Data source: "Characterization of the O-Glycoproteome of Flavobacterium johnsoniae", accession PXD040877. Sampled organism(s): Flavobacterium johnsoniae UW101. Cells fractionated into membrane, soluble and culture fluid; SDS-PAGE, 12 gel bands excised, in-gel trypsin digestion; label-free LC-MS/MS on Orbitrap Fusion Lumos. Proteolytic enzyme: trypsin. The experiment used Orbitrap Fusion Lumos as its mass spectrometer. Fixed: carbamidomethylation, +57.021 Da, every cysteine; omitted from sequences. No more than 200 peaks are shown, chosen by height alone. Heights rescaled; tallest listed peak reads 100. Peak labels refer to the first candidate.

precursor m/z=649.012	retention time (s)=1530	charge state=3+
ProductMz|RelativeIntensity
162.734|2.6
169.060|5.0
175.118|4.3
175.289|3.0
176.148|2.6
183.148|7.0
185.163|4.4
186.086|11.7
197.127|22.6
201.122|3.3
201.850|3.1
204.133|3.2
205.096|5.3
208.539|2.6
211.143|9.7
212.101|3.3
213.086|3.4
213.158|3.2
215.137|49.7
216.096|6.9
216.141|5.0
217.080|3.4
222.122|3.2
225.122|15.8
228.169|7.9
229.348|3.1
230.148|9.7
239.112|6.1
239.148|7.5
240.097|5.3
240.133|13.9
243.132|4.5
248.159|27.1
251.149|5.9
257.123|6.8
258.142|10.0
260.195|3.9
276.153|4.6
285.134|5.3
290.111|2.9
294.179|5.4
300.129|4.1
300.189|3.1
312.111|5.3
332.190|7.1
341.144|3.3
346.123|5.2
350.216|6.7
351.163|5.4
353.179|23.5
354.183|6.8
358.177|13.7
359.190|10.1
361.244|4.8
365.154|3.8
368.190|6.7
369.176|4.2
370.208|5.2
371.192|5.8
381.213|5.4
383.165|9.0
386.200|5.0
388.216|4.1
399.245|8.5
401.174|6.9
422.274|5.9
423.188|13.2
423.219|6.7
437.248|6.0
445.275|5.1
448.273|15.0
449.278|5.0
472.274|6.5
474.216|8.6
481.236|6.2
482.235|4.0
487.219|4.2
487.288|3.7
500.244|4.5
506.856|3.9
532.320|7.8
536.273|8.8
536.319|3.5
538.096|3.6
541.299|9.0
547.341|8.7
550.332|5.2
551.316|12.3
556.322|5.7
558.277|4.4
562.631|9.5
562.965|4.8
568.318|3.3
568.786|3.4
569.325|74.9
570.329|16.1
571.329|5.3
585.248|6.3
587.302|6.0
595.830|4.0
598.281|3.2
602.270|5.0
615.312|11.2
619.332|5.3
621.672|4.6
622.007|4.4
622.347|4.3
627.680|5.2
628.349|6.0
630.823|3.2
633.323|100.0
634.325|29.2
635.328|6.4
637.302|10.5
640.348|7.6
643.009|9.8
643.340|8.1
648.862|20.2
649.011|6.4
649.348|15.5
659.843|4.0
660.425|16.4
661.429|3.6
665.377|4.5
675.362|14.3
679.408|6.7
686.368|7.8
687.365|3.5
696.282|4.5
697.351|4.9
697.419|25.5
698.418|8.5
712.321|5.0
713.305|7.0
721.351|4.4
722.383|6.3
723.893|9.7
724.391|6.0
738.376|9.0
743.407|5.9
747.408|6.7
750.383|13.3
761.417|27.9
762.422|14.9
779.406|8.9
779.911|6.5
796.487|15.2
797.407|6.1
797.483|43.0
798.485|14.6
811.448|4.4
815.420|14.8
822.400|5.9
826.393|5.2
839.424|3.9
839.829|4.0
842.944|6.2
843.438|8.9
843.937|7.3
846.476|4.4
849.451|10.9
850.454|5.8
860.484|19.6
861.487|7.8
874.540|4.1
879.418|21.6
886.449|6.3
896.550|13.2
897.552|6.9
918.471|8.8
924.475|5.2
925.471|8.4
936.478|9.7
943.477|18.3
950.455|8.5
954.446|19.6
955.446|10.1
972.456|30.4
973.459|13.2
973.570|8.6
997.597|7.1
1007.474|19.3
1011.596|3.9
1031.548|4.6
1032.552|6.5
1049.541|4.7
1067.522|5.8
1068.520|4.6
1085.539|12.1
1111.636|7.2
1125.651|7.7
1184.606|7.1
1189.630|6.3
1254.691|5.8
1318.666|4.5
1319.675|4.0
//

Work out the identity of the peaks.
| m/z | ion |
|---|---|
| 276.153 | y(2) |
| 423.188 | y(3) |
| 536.273 | y(4) |
| 633.323 | y(5) |
| 761.417 | y(6) |
| 381.213 | y(6)^2 |
| 860.484 | y(7) |
| 973.570 | y(8) |
| 487.288 | y(8)^2 |
| 659.843 | y(11)^2 |
| 723.893 | y(12)^2 |
| 243.132 | b(2) |
| 371.192 | b(3) |
| 972.456 | b(8) |
| 1085.539 | b(9) |
| 1184.606 | b(10) |
| 258.142 | y(2)-H2O |
| 359.190 | y(3)-CH4SO |
| 472.274 | y(4)-CH4SO |
| 569.325 | y(5)-CH4SO |
| 615.312 | y(5)-H2O |
| 697.419 | y(6)-CH4SO |
| 743.407 | y(6)-H2O |
| 796.487 | y(7)-CH4SO |
| 1125.651 | y(10)-CH4SO |
| 1254.691 | y(11)-CH4SO |
| 779.406 | y(13)-NH3^2 |
| 842.944 | y(14)-H2O^2 |
| 843.438 | y(14)-NH3^2 |
| 225.122 | b(2)-H2O |
| 353.179 | b(3)-H2O |
| 481.236 | b(4)-H2O |
| 738.376 | b(6)-H2O |
| 839.424 | b(7)-H2O |
| 954.446 | b(8)-H2O |
| 1067.522 | b(9)-H2O |
| 215.137 | a(2) |
| 627.680 | precursor-CH4SO^3 |
| 643.009 | precursor-H2O^3 |
| 649.011 | precursor^3 |
| 346.123 | int(ETD) |
| 358.177 | int(PLM(ox)) |
| 368.190 | int(QKE-H2O) |
| 370.208 | int(LQQ) |
| 386.200 | int(QKE) |
| 474.216 | int(KETD) |
| 487.219 | int(PLM(ox)E) |
| 216.141 | a(2) M+1 |
| 354.183 | b(3)-H2O M+1 |
| 482.235 | b(4)-H2O M+1 |
| 570.329 | y(5)-CH4SO M+1 |
| 571.329 | y(5)-CH4SO M+2 |
| 634.325 | y(5) M+1 |
| 635.328 | y(5) M+2 |
| 643.340 | precursor-H2O^3 M+1 |
| 698.418 | y(6)-CH4SO M+1 |
| 724.391 | y(12)^2 M+1 |
| 762.422 | y(6) M+1 |
| 779.911 | y(13)-NH3^2 M+1 |
| 843.937 | y(14)-NH3^2 M+1 |
| 861.487 | y(7) M+1 |
| 955.446 | b(8)-H2O M+1 |
| 973.459 | b(8) M+1 |
| 1068.520 | b(9)-H2O M+1 |

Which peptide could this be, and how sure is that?
ELQQKETDIVKPLM(ox)EK
P(correct): 0.99

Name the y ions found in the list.
y2, y3, y4, y5, y6, y7, y8, y11 and y12.

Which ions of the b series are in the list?
b2, b3, b8, b9 and b10.

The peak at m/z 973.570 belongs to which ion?
The peak at m/z 973.570 belongs to y(8), i.e. the last 8 residues (IVKPLMEK), charge 1+.

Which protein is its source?
Outer membrane chaperone Skp (OmpH) (Fjoh_1688, A5FJA1), residues 111 to 126.